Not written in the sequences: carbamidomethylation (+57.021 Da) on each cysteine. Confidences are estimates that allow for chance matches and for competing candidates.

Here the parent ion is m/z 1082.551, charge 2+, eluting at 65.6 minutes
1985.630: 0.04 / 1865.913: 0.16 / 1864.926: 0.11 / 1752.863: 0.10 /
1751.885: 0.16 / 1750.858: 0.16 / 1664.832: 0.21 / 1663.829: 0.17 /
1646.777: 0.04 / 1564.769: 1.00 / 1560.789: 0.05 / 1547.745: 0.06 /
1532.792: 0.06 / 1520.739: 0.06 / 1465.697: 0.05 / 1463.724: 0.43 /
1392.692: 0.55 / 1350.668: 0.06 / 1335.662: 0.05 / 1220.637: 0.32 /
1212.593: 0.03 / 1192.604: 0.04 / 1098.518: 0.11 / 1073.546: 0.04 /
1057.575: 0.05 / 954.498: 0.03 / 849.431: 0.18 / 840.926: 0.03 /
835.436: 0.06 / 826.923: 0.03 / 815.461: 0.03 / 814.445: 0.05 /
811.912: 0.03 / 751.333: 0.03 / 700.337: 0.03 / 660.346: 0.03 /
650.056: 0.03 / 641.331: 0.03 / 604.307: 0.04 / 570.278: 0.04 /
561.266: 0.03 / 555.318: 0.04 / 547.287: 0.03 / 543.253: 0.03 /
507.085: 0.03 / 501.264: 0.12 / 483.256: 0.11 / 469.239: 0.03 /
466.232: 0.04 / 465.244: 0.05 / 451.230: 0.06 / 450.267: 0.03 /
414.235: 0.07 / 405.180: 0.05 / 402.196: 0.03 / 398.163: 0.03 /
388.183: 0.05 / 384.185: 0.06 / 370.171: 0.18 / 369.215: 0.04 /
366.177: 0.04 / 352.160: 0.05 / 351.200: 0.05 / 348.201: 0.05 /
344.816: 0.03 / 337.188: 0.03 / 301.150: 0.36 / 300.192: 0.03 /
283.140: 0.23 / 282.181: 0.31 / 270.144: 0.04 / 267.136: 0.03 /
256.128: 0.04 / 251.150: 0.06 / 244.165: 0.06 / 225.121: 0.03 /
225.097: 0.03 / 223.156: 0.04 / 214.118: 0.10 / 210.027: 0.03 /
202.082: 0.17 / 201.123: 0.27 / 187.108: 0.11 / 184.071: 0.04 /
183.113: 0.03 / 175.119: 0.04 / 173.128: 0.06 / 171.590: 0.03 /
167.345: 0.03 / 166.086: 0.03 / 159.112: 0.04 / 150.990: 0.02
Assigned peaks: y14+ at 1564.769 | y12+ at 1392.692 | y13+ at 1463.724 | internal SVN at 301.150 | y10+ at 1220.637 | b3-H2O+ at 282.181 | b2+ at 201.123 | internal SVN-H2O at 283.140 | y15+ iso1 at 1664.832 | b16++ at 849.431 | internal NS at 202.082 | y15+ at 1663.829 | y16+ at 1750.858 | b5+ at 501.264 | internal SV at 187.108 | b5-H2O+ at 483.256 | y17+ at 1864.926 | internal VN at 214.118 | b4+ at 414.235 | b13+ at 1350.668 | a2+ at 173.128 | internal LH at 251.150 | a15+ at 1532.792 | y14-NH3+ at 1547.745 | internal SVNS at 388.183 | y7+ at 814.445 | y11+ at 1335.662 | y9+ at 1057.575 | b15+ at 1560.789 | internal PLH at 348.201 | internal SV-CO at 159.112 | precursor-H2O++ at 1073.546 | internal NS-H2O at 184.071 | internal LH-CO at 223.156 | y5+ at 604.307 | b2-H2O+ at 183.113 | b3+ at 300.192 | b16-NH3++ at 840.926 | y1+ at 166.086 | internal NSVT at 402.196 | y2+ at 267.136
Putative peptide: LSVNSVTAGDYSRPLHISTF, probability 99%
PTMs: none
Molecular formula: C96H150N26O31
Protein: Translin (TSN, Q15631)
Organism: Homo sapiens
Measured neutral mass: 2163.087 Da
Order not shown by the fragments: L1-S2, S12-R13, P14-L15, I17-S18

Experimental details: In terms of species, the sample is from Homo sapiens. Sample conditions: clinical group: rheumatoid arthritis; material: CD4+ T cells; method: LC-MS/MS Q Exactive. Which fragmentation method? HCD.